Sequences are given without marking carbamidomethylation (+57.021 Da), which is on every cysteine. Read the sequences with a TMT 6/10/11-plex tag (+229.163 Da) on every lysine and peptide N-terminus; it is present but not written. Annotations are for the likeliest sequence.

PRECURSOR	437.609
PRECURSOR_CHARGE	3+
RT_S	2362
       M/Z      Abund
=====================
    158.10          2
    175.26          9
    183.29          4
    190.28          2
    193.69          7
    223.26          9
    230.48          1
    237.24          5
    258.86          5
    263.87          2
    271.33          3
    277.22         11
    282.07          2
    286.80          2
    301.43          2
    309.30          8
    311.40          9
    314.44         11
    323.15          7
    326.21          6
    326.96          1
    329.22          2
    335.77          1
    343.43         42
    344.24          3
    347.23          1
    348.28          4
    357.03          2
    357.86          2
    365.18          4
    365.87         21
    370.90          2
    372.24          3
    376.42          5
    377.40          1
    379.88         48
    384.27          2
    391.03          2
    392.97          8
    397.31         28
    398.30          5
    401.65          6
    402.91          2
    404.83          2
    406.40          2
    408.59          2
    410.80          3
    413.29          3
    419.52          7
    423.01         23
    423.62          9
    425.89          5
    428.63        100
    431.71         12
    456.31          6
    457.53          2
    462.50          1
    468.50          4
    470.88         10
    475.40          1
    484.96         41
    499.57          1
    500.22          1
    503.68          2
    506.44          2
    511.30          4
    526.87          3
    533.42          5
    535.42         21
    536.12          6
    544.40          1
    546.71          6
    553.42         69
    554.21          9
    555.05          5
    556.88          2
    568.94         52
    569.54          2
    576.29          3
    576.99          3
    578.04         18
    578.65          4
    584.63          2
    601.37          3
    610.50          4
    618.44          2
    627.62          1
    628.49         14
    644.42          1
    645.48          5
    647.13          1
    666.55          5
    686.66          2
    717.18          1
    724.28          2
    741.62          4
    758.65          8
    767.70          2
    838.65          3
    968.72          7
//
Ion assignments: y1 +R (175.26), y3 +PA (343.43), y5 +PL (553.42), y5(2+) (277.22), y6 +L (666.55), b4 (645.48), b5 +L (758.65), b5(2+) (379.88), b6(2+) +P (428.63), b7 +L (968.72), b7(2+) (484.96), b8(2+) +P (533.42), b9(2+) +A (568.94), b4-NH3 (628.49), prec-H2O(3+) (431.71)
Rank 1: RSATLPLPAR (confidence 0.99)
PTMs: only the fixed ones
Calculated monoisotopic mass: 1309.8033 Da
Explained intensity: 52%
Observed mass: 1309.805 Da
Order not fixed by the main ion series: R1-T4

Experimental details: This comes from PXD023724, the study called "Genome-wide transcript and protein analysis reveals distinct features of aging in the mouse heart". Source species: Mus musculus. Experimental condition: strain: Diversity Outbred; material: heart; mixed in run: 10 mice of ages 6, 12 and 18 months, both sexes. Digestion protease: trypsin. Spectra from Orbitrap Fusion, fragmentation method CID. The fragment scans are low resolution (about ±0.5 m/z).